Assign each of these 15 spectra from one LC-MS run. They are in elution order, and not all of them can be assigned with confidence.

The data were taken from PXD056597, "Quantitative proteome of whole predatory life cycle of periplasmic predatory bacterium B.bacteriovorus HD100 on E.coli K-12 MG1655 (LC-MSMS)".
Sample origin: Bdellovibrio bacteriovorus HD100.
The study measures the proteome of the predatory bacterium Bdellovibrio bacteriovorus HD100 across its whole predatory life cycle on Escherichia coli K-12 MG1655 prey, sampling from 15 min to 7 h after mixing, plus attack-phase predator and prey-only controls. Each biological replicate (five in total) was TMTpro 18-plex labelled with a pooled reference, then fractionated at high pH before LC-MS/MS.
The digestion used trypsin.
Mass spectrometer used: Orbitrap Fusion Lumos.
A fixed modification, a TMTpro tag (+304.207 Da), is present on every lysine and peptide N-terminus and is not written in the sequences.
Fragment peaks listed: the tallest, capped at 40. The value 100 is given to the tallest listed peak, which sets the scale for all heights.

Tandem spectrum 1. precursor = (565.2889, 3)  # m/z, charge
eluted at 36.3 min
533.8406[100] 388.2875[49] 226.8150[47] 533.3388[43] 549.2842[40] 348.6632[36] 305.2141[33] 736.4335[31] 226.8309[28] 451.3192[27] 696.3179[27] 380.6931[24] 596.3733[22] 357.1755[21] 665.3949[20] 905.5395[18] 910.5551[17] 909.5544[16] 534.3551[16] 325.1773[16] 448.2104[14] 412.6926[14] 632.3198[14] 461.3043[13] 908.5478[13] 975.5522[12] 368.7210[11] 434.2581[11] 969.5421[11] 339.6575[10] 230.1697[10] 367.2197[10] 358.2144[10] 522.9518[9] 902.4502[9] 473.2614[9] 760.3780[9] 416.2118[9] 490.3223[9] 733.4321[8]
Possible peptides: not identified
Measured neutral mass: 1692.845 Da

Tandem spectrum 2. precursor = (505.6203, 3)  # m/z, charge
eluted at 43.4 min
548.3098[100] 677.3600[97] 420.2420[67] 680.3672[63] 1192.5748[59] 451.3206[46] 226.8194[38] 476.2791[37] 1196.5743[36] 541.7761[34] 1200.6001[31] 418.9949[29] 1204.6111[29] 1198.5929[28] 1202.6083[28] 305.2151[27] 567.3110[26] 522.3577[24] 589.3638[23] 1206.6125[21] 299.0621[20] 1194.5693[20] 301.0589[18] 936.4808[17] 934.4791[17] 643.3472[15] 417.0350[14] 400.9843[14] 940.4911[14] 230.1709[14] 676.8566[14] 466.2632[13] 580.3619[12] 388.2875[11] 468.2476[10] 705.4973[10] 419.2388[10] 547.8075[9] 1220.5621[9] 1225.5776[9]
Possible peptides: unknown
Measured neutral mass: 1513.839 Da

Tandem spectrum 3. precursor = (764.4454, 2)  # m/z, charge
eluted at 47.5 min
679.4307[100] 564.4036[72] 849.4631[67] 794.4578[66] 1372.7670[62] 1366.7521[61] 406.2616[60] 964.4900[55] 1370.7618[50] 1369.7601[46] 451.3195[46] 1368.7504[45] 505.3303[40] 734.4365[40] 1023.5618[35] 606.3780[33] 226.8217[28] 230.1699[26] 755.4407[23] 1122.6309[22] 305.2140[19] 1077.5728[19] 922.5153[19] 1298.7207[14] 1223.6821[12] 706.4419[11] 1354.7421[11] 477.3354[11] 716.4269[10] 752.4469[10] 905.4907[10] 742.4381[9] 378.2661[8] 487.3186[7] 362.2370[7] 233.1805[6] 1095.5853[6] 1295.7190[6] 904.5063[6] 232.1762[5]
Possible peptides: {"TLSENDLK": "75%", "none of these": "25%"}
Measured neutral mass: 1526.876 Da
Explained peaks: [(305.21, "intact tag"), (378.27, "a1"), (406.26, "b1"), (451.32, "y1"), (564.40, "y2"), (606.38, "b3"), (679.43, "y3"), (755.44, "p-H2O++"), (849.46, "b5"), (904.51, "y5-H2O"), (905.49, "y5-NH3"), (922.52, "y5"), (964.49, "b6"), (1077.57, "b7"), (1122.63, "y7")]

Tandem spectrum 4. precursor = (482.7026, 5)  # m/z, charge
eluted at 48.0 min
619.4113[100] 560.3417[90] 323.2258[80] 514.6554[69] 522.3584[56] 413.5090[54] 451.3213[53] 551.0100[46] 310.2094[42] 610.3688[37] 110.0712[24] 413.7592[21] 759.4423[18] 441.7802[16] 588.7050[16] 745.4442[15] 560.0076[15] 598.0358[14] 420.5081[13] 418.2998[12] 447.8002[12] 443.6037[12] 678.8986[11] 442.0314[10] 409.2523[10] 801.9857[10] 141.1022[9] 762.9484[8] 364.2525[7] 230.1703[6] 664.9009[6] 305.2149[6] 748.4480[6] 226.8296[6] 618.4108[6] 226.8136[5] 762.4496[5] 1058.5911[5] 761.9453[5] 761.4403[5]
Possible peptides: unidentified
Measured neutral mass: 2408.477 Da

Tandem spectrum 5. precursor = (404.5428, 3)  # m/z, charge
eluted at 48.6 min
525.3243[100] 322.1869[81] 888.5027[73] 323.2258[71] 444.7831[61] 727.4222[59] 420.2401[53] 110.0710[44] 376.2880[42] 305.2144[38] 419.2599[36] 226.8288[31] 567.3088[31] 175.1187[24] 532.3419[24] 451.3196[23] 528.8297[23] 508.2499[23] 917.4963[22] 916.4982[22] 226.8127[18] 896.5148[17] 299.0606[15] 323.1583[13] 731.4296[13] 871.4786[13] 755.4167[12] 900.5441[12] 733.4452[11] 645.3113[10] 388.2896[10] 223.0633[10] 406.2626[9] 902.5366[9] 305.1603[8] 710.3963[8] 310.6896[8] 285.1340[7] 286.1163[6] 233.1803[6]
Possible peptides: {"DFHADFR": "80%", "none of these": "20%"}
Measured neutral mass: 1210.607 Da
Explained peaks: [(110.07, "imm. H"), (175.12, "y1"), (305.16, "y2-NH3"), (305.21, "intact tag"), (322.19, "y2"), (323.16, "y5++"), (420.24, "b1"), (508.25, "y4"), (567.31, "b2"), (645.31, "y5")]

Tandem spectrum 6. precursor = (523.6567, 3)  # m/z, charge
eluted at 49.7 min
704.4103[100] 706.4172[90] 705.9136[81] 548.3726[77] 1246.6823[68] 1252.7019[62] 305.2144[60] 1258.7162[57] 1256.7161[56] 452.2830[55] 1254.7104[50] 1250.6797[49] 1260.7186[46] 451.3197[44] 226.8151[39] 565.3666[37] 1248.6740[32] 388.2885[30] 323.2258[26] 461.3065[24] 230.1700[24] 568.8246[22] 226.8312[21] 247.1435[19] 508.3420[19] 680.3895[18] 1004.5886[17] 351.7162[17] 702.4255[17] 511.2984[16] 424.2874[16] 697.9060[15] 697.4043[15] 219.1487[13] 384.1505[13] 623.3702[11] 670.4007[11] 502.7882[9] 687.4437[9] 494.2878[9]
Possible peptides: {"FIHYRPK": "70%", "none of these": "30%"}
Measured neutral mass: 1567.948 Da
Explained peaks: [(305.21, "intact tag"), (351.72, "b3++"), (424.29, "a1"), (451.32, "y1"), (452.28, "b1"), (494.29, "y5-NH3++"), (502.79, "b5-NH3++"), (511.30, "b5++"), (548.37, "y2"), (565.37, "b2"), (687.44, "y3-NH3"), (702.43, "b3"), (1004.59, "y5")]

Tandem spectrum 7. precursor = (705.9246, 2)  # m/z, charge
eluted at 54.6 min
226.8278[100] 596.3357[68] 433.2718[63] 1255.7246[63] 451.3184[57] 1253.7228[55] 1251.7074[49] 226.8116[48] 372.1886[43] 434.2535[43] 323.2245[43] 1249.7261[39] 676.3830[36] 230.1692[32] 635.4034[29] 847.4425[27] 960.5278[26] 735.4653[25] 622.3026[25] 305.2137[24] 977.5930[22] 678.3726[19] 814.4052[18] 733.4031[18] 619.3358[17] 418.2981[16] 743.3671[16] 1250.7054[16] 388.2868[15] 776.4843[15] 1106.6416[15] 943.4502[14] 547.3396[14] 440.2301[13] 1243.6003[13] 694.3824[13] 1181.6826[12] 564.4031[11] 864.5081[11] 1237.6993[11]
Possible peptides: {"ELEGNLK": "90%"}
Intensity explained: 26%; Measured neutral mass: 1409.835 Da
Explained peaks: [(305.21, "intact tag"), (434.25, "b1"), (451.32, "y1"), (547.34, "b2"), (564.40, "y2"), (676.38, "b3"), (733.40, "b4"), (735.47, "y4"), (847.44, "b5"), (864.51, "y5"), (960.53, "b6"), (977.59, "y6")]

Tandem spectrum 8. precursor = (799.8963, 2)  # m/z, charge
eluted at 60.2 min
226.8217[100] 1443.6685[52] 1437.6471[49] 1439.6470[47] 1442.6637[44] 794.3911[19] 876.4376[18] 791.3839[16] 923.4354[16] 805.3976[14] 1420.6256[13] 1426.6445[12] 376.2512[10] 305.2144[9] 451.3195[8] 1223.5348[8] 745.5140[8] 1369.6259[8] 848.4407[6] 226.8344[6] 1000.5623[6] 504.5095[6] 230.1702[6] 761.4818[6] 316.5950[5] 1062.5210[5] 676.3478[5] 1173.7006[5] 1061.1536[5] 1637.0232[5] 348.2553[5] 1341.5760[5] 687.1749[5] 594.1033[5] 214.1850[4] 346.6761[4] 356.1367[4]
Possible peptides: {"ANGEEAWTNFR": "85%", "none of these": "15%"}
Intensity explained: 24%; Measured neutral mass: 1597.778 Da
Explained peaks: [(305.21, "intact tag"), (348.26, "a1"), (376.25, "b1"), (676.35, "b4"), (791.38, "p-NH3++"), (794.39, "y6"), (805.40, "b5"), (848.44, "a6"), (876.44, "b6"), (923.44, "y7"), (1062.52, "b7"), (1223.53, "y10")]

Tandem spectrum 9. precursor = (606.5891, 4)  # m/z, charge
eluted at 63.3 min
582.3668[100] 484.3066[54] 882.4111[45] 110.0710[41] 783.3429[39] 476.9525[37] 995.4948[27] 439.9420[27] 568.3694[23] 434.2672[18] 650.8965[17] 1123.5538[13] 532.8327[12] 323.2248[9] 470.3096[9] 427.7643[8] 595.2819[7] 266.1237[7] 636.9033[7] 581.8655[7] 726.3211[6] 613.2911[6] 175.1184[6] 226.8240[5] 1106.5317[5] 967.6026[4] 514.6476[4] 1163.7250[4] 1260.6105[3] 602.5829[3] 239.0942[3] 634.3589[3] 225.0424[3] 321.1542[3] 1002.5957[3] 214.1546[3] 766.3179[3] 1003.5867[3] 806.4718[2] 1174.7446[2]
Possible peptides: no peptide assigned
Measured neutral mass: 2422.327 Da

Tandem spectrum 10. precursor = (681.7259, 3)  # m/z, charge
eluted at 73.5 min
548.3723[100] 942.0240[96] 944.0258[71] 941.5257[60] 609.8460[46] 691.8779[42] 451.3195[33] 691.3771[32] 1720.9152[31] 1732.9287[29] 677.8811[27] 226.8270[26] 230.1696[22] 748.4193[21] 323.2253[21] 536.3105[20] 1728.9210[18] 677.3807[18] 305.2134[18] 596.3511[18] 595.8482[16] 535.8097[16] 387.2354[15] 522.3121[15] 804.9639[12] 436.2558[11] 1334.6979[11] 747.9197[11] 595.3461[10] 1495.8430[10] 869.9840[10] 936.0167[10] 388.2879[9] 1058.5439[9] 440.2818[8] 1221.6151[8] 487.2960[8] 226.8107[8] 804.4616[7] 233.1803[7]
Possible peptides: not identified
Measured neutral mass: 2042.156 Da

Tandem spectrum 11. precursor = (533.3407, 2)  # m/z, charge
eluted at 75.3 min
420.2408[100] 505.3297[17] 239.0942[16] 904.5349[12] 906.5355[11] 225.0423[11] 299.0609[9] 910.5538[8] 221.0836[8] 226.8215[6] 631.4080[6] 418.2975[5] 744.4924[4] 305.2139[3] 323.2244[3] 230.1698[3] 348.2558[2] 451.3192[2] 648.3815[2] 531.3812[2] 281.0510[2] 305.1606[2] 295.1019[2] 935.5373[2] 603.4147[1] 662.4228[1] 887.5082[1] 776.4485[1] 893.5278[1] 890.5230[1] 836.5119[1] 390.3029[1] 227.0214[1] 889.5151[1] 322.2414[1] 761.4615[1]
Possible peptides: {"LGGVLFR": "55%", "none of these": "45%"}
Measured neutral mass: 1064.667 Da
Explained peaks: [(305.16, "y2-NH3"), (305.21, "intact tag"), (390.30, "a1"), (418.30, "b1"), (603.41, "a4"), (631.41, "b4"), (648.38, "y6"), (744.49, "b5")]

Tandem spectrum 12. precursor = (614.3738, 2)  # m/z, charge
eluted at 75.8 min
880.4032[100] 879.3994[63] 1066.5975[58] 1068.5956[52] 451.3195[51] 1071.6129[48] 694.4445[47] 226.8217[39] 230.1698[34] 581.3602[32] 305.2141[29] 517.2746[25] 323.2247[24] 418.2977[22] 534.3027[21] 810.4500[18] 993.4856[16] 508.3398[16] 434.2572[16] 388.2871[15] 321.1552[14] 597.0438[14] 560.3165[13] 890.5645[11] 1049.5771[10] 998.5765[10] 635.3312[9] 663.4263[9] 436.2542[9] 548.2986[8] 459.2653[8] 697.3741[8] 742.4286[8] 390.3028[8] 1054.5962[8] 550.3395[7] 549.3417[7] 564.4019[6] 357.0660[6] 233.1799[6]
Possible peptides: {"LYLPVYR": "55%", "none of these": "45%"}
Measured neutral mass: 1226.733 Da
Explained peaks: [(305.21, "intact tag"), (321.16, "y2-NH3"), (390.30, "a1"), (418.30, "b1"), (517.27, "y4-NH3"), (534.30, "y4"), (581.36, "b2"), (694.44, "b3"), (810.45, "y6"), (890.56, "b5")]

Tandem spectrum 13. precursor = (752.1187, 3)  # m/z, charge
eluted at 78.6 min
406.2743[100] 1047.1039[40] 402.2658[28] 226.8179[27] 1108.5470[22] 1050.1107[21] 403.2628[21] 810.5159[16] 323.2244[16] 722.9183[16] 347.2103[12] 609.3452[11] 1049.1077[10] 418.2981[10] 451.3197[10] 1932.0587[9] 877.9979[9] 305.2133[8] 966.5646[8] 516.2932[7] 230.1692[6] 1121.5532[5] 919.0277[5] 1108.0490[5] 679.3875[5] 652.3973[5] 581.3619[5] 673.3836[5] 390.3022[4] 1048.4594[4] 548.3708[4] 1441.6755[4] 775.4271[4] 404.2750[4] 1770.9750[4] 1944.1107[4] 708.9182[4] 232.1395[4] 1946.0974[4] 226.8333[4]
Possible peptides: no reliable match
Measured neutral mass: 2253.334 Da

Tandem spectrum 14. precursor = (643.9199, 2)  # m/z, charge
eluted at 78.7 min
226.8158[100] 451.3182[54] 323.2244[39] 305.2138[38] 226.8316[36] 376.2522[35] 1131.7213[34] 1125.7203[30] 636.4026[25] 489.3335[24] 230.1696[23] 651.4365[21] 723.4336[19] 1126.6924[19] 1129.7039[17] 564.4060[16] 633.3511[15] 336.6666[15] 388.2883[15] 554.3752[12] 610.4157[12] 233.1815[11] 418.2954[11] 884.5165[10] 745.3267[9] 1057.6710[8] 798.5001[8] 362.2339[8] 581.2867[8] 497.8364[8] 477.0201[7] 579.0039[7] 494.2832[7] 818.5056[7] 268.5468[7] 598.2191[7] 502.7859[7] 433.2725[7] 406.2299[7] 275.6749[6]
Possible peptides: unassigned
Measured neutral mass: 1285.825 Da

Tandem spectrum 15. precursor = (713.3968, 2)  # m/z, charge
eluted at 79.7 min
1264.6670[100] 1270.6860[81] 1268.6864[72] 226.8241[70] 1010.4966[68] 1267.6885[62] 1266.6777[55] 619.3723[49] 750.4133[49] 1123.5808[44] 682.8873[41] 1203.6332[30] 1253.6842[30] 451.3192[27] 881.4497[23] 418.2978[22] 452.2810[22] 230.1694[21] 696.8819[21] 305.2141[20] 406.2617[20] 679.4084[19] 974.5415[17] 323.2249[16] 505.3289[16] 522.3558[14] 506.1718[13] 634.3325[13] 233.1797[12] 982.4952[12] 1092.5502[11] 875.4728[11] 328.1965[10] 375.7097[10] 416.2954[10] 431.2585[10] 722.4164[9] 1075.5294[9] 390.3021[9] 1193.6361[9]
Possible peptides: no peptide assigned
Measured neutral mass: 1424.779 Da